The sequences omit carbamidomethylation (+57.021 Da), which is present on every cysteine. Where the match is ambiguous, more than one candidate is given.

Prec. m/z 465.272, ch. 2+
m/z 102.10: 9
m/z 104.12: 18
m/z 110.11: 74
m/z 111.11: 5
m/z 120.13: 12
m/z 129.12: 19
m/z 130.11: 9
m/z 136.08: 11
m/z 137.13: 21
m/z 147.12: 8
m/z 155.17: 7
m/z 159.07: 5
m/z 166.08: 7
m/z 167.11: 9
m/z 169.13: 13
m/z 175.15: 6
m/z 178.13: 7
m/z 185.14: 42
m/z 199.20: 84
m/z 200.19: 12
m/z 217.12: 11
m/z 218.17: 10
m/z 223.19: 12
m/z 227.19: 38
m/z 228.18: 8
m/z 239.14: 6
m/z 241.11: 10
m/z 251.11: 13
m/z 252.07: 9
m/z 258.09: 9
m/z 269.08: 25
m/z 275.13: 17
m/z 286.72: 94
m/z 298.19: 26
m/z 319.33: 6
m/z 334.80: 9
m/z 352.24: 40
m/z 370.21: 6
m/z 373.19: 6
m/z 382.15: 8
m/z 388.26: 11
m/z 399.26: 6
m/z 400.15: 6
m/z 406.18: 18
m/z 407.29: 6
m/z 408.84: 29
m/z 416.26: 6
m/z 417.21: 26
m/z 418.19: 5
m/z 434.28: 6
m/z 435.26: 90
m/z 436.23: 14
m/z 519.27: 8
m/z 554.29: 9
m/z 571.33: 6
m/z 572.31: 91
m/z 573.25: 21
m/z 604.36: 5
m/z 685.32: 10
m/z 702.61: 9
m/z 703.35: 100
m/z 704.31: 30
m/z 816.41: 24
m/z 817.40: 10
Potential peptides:
1. LLMHHIR(+10.01) (0.99)
Mods: a heavy SILAC label on R7; Intensity explained: 68%; Source protein: Dynamin-1-like protein (DNM1L, O00429); Position in protein: 292-298; Precursor neutral mass: 928.529 Da
Matched peaks: imm. M = 104.12, imm. H = 110.11, y(1)-H2O = 167.11, y(1) = 185.14, a(2) = 199.20, b(2) = 227.19, y(4)²⁺ = 286.72, y(2) = 298.19, y(5)²⁺ = 352.24, b(6)²⁺ = 373.19, y(6)²⁺ = 408.84, y(3)-H2O = 417.21, y(3) = 435.26, y(3) 13C = 436.23, y(4) = 572.31, y(4) 13C = 573.25, a(5) = 604.36, y(5) = 703.35, y(5) 13C = 704.31, y(6) = 816.41, y(6) 13C = 817.40

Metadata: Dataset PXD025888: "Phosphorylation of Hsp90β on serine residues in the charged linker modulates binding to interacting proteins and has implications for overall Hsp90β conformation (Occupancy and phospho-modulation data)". This sample is of Homo sapiens origin. Instrument used: Orbitrap Fusion. The fragment scans are low resolution (about ±0.5 m/z).